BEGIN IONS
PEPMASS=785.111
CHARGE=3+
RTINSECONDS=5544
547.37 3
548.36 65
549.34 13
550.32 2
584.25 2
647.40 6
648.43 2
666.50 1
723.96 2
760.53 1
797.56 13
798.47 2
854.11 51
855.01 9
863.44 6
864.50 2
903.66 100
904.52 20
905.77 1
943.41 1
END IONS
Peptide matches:
1. [TMTpro]-SVASDVPEELDFLVPK[TMTpro] - highly likely
Chemical formula: C95[13C]14H175N19[15N]4O33 | Theoretical neutral mass: 2352.3074 Da | Intensity explained: 86% | Bond coverage: 4 of 15 | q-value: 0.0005 | Protein's organism: Homo sapiens | Precursor neutral mass: 2352.311 Da
Explained peaks: 548.36 (y2), 549.34 (y2 13C), 647.40 (y3), 648.43 (y3 13C), 797.56 (b12(2+)), 854.11 (b13(2+)), 863.44 (b6), 864.50 (b6 13C), 903.66 (b14(2+))

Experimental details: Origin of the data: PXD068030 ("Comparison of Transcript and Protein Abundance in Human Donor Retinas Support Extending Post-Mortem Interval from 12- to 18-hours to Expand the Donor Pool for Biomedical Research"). The sample material stems from Homo sapiens. The peptides come from proteins digested with trypsin. Spectra from Orbitrap Eclipse, fragmentation method CID. Fragment masses are of low resolution, good to about 0.5 m/z.